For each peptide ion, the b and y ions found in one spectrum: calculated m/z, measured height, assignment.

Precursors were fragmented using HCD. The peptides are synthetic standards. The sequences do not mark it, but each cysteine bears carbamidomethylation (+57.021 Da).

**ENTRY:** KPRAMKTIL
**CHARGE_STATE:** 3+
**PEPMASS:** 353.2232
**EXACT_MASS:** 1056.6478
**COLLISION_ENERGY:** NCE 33
132.102 [66] y1
245.186 [19] y2
292.671 [6] b5^2+
382.256 [4] b3
407.242 [9] b7^2+
465.284 [26] y8^2+
584.334 [100] b5
712.429 [7] b6
//

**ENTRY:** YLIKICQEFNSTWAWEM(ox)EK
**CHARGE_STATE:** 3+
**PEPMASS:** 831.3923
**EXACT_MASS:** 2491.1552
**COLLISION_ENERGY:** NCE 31
147.113 [14] y1
276.155 [4] y2
277.155 [75] b2
390.239 [10] b3
423.191 [37] y3
518.334 [4] b4
524.778 [6] b8^2+
552.233 [43] y4
631.418 [18] b5
698.850 [6] b11^2+
738.313 [93] y5
791.448 [14] b6
809.350 [100] y6
919.507 [25] b7
995.429 [55] y7
1048.550 [37] b8
1096.477 [26] y8
1183.509 [17] y9
1195.618 [12] b9
1297.552 [14] y10
//

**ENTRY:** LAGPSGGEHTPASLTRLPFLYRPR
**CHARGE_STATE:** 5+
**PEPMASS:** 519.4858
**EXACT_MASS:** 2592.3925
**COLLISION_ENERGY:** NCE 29
175.119 [7] y1
185.128 [85] b2
242.150 [15] b3
531.316 [4] y8^2+
562.998 [73] y14^3+
596.681 [43] y15^3+
642.367 [41] y16^3+
685.381 [13] y17^3+
704.388 [36] y18^3+
723.396 [74] y19^3+
752.406 [100] y20^3+
759.949 [8] y12^2+
784.757 [11] y21^3+
795.467 [6] y13^2+
843.994 [43] y14^2+
894.518 [7] y15^2+
//